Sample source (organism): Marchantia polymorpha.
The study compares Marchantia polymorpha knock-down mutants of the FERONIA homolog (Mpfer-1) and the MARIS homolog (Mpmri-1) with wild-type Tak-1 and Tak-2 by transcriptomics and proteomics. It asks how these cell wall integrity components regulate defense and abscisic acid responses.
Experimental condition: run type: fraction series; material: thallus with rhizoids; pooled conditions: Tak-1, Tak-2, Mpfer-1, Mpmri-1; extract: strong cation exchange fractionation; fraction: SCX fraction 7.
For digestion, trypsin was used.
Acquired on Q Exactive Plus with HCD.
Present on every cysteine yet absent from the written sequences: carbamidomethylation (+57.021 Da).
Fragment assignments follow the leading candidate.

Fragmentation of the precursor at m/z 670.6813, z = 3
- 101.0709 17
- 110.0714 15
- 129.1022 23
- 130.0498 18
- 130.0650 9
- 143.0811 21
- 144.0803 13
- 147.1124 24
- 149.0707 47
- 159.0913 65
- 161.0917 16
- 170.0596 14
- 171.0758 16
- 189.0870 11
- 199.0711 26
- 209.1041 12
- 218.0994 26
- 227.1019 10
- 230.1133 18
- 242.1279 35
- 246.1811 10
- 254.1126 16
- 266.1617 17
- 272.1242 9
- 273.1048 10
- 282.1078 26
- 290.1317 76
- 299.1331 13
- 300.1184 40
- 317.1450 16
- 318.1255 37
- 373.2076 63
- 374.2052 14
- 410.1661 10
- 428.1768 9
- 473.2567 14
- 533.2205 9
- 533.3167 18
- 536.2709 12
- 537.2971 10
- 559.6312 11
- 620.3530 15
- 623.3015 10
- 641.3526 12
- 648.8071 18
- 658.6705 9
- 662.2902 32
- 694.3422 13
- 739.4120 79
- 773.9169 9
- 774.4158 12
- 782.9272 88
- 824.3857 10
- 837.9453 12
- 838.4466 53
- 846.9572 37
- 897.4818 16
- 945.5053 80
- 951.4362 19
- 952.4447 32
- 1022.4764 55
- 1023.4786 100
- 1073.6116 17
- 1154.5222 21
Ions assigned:
| m/z | ion |
|---|---|
| 101.0709 | immonium Q |
| 110.0714 | immonium H |
| 129.1022 | y1-H2O |
| 130.0498 | b1 |
| 147.1124 | y1 |
| 189.0870 | a2 |
| 199.0711 | b2-H2O |
| 209.1041 | int. AH |
| 230.1133 | int. TQ |
| 246.1811 | y2 |
| 266.1617 | int. HK |
| 290.1317 | a3 |
| 299.1331 | int. STQ-H2O |
| 300.1184 | b3-H2O |
| 317.1450 | int. STQ |
| 318.1255 | b3 |
| 374.2052 | y6 2+ |
| 428.1768 | b4-H2O |
| 473.2567 | y8 2+ |
| 533.2205 | b5 |
| 533.3167 | int. PVAHK |
| 641.3526 | y11 2+ |
| 739.4120 | y13 2+ |
| 773.9169 | y14-H2O 2+ |
| 774.4158 | y14-NH3 2+ |
| 782.9272 | y14 2+ |
| 837.9453 | y15-H2O 2+ |
| 838.4466 | y15-NH3 2+ |
| 846.9572 | y15 2+ |
| 897.4818 | y16 2+ |
| 945.5053 | y8 |
Best match: [+42.0106]-SSTQSPVAHKPTIMEQVK - 99%
Formula: C86H144N24O29S; Error: -1.5 ppm; Cleavages seen: 10 of 17; Observed mass: 2009.022 Da; Stretches of unproven order: P6-V7, A8-K10, P11-T12, I13-Q16
Apparently also in the isolation window: WMAGAEASYPEK (2+), giving y3 373.2076, y4 536.2709, y5 623.3015, y6 694.3422, y9 951.4362, y10 1022.4764